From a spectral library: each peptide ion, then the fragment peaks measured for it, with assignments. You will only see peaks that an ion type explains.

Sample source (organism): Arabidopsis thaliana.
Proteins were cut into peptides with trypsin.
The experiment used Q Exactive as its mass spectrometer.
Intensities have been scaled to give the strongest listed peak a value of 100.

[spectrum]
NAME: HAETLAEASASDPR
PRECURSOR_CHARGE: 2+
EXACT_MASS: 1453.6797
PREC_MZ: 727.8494
mass/charge	Relative intensity	Annotation
110.072	38	imm(H)
112.087	2	imm(R-NH3)
158.092	3	y1-NH3
175.119	20	y1
181.108	10	a2
209.103	22	b2
255.144	7	y2-NH3
272.172	100	y2
320.135	9	b3-H2O
338.145	3	b3
421.182	5	b4-H2O
439.195	4	b4
534.265	3	b5-H2O
623.319	3	b6
703.336	2	y7
823.388	3	b8
1016.491	1	y10
1246.577	3	y12
Posterior probability: 99%

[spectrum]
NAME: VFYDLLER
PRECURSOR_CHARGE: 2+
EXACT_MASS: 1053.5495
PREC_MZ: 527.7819
mass/charge	Relative intensity	Annotation
84.045	12	imm(E-H2O)
86.097	100	imm(L/I)
88.040	4	imm(D)
102.055	8	imm(E)
120.081	94	imm(F)
136.076	34	imm(Y)
175.119	23	y1
201.123	44	internal-DL-CO
219.149	26	a2
229.119	3	internal-DL
247.145	5	b2
392.181	2	internal-YDL
417.247	2	y3
530.329	21	y4
645.356	13	y5
808.420	25	y6
955.479	6	y7
Posterior probability: 99%

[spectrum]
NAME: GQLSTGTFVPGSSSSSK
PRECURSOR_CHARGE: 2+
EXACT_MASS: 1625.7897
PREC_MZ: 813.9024
mass/charge	Relative intensity	Annotation
120.081	9	imm(F)
129.102	19	y1-H2O
130.086	3	y1-NH3
147.112	5	y1
158.093	2	a2
169.060	11	b2-NH3
186.087	35	b2
201.123	2	internal-LS
234.145	3	y2
242.113	4	internal-PGS
299.171	6	b3
321.177	2	y3
329.145	2	internal-PGSS
408.209	3	y4
495.241	5	y5
582.275	4	y6
639.288	6	y7
718.340	9	y8-H2O
736.347	100	y8
835.415	11	y9
982.483	4	y10
1140.557	6	y12
1328.637	4	y14
Posterior probability: 99%